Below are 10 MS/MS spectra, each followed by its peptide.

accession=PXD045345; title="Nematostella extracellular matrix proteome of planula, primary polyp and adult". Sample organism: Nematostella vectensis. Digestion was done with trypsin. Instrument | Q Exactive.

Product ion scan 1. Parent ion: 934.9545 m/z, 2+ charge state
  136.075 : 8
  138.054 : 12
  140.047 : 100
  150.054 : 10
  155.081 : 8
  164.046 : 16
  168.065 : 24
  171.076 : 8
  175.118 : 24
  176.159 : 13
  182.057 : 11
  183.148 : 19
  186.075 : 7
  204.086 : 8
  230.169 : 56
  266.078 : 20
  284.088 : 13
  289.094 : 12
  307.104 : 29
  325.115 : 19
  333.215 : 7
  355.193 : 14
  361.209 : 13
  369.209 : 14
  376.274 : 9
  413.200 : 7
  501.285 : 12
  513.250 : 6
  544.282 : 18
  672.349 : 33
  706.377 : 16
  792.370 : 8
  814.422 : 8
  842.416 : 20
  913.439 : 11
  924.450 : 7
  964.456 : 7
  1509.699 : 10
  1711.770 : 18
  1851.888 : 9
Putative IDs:
  (+229.16)-MSTENATILTNC(+57.02)ER	90%
Interpreted peaks: intact tag (230.169), y1 (175.118), b1 (361.209), b5 (792.370), b7 (964.456), a1 (333.215)

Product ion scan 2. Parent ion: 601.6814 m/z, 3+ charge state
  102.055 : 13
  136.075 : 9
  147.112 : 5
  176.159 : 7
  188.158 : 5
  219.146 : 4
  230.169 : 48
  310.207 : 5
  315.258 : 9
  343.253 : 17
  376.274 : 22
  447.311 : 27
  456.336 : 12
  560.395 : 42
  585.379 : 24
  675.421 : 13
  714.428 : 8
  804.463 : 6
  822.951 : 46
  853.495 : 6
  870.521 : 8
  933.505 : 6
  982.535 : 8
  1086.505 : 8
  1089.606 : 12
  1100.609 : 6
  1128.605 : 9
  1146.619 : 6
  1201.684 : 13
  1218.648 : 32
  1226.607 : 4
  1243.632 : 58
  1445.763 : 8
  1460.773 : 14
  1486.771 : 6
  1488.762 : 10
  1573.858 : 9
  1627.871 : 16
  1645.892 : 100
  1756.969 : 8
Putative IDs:
  (+229.16)-IIEEREEDLAK(+229.16)	99%
Interpreted peaks: b8 (1243.632), intact tag (230.169), y3 (560.395), y8 (1218.648), y2 (447.311), b3 (585.379), y1 (376.274), b1 (343.253), y10 (1460.773), immonium E (102.055), y4 (675.421), y7 (1089.606), b2 (456.336), a1 (315.258), b7 (1128.605), b5 (870.521), b6-NH3 (982.535), y5 (804.463), b5-NH3 (853.495), a7 (1100.609), y6 (933.505), b8-NH3 (1226.607)

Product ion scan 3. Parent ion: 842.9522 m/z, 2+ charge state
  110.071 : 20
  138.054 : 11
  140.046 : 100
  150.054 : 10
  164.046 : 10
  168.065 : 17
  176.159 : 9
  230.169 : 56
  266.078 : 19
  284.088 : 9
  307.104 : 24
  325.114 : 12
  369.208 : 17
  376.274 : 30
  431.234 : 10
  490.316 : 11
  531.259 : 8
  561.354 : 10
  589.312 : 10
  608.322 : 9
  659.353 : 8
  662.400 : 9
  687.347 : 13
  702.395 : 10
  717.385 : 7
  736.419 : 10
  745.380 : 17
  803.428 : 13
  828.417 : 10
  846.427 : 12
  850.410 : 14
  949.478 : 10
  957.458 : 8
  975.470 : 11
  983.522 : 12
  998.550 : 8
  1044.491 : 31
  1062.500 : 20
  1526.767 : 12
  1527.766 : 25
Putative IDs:
  (+229.16)-GDEGVYVC(+57.02)TVK(+229.16)	90%
Interpreted peaks: intact tag (230.169), y1 (376.274), b6 (850.410), b5 (687.347), b7 (949.478), y4 (736.419), b3 (531.259), y6 (998.550), a5 (659.353)

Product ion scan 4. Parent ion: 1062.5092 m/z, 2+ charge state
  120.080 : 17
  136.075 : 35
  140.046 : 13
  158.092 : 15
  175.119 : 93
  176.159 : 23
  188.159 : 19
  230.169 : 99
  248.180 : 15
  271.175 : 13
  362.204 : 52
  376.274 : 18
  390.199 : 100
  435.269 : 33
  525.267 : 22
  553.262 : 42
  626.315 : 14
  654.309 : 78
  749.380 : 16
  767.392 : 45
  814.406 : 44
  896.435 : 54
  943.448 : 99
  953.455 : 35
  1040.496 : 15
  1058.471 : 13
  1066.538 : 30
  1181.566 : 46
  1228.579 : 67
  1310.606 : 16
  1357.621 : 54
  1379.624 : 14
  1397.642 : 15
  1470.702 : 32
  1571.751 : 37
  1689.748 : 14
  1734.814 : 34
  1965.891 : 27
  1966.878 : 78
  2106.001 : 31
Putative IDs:
  (+229.16)-C(+57.02)YTIEGIDESYEFLR	99%
Interpreted peaks: b1 (390.199), y7 (943.448), intact tag (230.169), y1 (175.119), b3 (654.309), y10 (1228.579), y11 (1357.621), b5 (896.435), a1 (362.204), b8 (1181.566), b4 (767.392), y6 (814.406), b2 (553.262), y13 (1571.751), immonium Y (136.075), b6 (953.455), y14 (1734.814), y3 (435.269), y12 (1470.702), b7 (1066.538), a2 (525.267), immonium F (120.080), b9 (1310.606), b4-H2O (749.380), b10 (1397.642), y1-NH3 (158.092), a3 (626.315), b12 (1689.748), b10-H2O (1379.624), y8 (1058.471), y2-NH3 (271.175)

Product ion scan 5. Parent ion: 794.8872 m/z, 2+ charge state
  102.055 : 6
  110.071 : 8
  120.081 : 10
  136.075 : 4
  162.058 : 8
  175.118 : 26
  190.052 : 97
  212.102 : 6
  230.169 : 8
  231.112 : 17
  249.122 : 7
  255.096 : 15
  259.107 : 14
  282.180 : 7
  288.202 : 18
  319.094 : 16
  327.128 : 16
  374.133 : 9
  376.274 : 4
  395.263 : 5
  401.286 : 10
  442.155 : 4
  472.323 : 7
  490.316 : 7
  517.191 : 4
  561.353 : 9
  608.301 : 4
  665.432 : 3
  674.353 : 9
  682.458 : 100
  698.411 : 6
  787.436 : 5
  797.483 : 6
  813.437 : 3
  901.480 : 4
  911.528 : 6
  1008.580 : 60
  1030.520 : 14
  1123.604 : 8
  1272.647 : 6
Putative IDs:
  (+42.01)-M(+15.99)EFDPNDPLAILR	99%
Interpreted peaks: y6 (682.458), b1 (190.052), y9 (1008.580), y1 (175.118), y2 (288.202), b2 (319.094), internal-DPN (327.128), b2-CH4SO (255.096), immonium F (120.081), y3 (401.286), a1 (162.058), y10 (1123.604), internal-PLA (282.180), y4 (472.323), y7 (797.483), internal-PN (212.102), immonium E (102.055), y8 (911.528), internal-PLAI (395.263), b4-CH4SO (517.191), internal-DPND (442.155), internal-PNDPLA (608.301), y6-NH3 (665.432)

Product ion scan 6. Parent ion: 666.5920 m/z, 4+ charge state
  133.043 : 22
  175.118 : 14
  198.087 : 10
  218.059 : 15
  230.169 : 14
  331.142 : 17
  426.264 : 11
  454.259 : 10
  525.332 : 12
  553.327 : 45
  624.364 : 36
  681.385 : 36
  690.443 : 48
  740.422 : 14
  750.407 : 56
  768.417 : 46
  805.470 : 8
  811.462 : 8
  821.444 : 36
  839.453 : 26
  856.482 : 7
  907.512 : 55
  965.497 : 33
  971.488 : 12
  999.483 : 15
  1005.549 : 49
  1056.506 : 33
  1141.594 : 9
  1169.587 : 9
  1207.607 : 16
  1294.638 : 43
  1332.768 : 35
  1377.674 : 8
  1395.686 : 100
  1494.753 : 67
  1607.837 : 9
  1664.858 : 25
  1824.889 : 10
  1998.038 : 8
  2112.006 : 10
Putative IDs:
  (+229.16)-SHVAGSAC(+57.02)GLVTSSDAEDASK(+229.16)R	98%
Interpreted peaks: y11 (1395.686), y12 (1494.753), b6-H2O (750.407), y7 (1005.549), y4 (690.443), b6 (768.417), b3 (553.327), y10 (1294.638), b7-H2O (821.444), b4 (624.364), b5 (681.385), b9 (1056.506), b7 (839.453), y14 (1664.858), immonium C(cam) (133.043), internal-C(+57.02)GL (331.142), y9 (1207.607), internal-C(+57.02)G (218.059), b8 (999.483), intact tag (230.169), a6 (740.422), y1 (175.118), a3 (525.332), a8 (971.488), a2 (426.264), b2 (454.259), y15 (1824.889), y13 (1607.837), b10 (1169.587), a10 (1141.594), y5 (805.470), a7 (811.462), y11-H2O (1377.674)

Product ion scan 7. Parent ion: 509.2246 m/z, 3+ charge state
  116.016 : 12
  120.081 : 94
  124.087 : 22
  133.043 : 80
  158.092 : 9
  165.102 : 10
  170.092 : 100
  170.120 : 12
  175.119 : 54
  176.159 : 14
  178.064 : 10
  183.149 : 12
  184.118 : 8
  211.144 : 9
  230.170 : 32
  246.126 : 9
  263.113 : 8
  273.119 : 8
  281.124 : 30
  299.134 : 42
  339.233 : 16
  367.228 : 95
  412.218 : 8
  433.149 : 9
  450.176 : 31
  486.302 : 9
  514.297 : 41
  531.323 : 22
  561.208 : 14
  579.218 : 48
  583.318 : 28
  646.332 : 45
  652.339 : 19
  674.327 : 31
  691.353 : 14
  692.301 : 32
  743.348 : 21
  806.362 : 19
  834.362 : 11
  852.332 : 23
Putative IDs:
  (+229.16)-HFC(+57.02)C(+57.02)LEC(+57.02)DR	99%
Interpreted peaks: b1 (367.228), immonium F (120.081), immonium C(cam) (133.043), y1 (175.119), y4 (579.218), a3 (646.332), b2 (514.297), y5 (692.301), intact tag (230.170), y3 (450.176), b3 (674.327), y6 (852.332), a4 (806.362), a1 (339.233), y4-H2O (561.208), b4 (834.362), a2 (486.302), y3-NH3 (433.149), y1-NH3 (158.092), b1^2+ (184.118), y2-NH3 (273.119)

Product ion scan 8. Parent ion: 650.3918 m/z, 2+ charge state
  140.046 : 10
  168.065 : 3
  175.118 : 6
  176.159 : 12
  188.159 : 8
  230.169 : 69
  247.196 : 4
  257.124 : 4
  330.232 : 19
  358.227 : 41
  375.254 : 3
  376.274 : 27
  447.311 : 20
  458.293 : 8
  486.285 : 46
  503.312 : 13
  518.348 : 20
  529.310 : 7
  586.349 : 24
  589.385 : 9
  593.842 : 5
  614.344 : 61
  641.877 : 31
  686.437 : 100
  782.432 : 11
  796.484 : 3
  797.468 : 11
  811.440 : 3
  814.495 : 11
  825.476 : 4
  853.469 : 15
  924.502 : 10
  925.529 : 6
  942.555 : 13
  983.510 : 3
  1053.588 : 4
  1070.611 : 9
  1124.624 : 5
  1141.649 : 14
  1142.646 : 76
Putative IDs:
  (+229.16)-QQQPAAAK(+229.16)	99%
Interpreted peaks: y5 (686.437), intact tag (230.169), b3 (614.344), b2 (486.285), b1 (358.227), precursor-NH3^2+ (641.877), y1 (376.274), a3 (586.349), y2 (447.311), y3 (518.348), a1 (330.232), b6 (853.469), y7 (942.555), y6-NH3 (797.468), y6 (814.495), b5 (782.432), b7 (924.502), y4 (589.385), a2 (458.293), y7-NH3 (925.529), internal-QQ (257.124), a6 (825.476)

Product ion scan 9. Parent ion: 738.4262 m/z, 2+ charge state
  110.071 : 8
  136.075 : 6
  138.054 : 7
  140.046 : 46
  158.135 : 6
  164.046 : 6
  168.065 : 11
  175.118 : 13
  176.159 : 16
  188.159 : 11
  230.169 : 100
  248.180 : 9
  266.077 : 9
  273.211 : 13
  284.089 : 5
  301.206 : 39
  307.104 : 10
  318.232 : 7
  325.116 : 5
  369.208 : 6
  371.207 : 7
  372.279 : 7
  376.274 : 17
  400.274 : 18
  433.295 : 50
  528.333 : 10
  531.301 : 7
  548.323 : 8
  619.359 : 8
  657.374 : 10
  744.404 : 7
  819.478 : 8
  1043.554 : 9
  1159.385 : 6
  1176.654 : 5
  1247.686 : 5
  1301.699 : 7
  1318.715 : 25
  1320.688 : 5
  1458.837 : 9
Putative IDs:
  (+229.16)-AVQESLADGK(+229.16)	99%
Interpreted peaks: intact tag (230.169), y2 (433.295), b1 (301.206), b2 (400.274), y1 (376.274), a1 (273.211), b4 (657.374), b3 (528.333), b8 (1043.554), y3 (548.323), y4 (619.359), y6 (819.478), a2 (372.279), y3-NH3 (531.301), b5 (744.404)

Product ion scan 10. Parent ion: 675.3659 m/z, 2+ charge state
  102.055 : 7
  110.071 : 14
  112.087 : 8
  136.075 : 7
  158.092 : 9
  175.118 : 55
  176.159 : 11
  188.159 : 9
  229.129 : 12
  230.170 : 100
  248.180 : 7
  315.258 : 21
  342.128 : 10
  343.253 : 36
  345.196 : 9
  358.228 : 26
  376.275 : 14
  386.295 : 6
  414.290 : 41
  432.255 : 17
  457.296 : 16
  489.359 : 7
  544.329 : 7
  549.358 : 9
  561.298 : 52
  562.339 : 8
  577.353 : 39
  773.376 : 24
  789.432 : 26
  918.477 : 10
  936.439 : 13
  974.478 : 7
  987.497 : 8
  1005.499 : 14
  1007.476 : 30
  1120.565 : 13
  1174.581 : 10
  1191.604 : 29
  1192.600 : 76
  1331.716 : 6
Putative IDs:
  (+229.16)-LAYPDESVAR	99%
Interpreted peaks: intact tag (230.170), y1 (175.118), y5 (561.298), b2 (414.290), b3 (577.353), b1 (343.253), y9 (1007.476), b5 (789.432), y7 (773.376), a1 (315.258), y4 (432.255), b7 (1005.499), y8 (936.439), y2-NH3 (229.129), b6 (918.477), internal-PDE (342.128), a3 (549.358), y1-NH3 (158.092), immonium R-NH3 (112.087), b7-H2O (987.497), immonium E (102.055), immonium Y (136.075), a2 (386.295)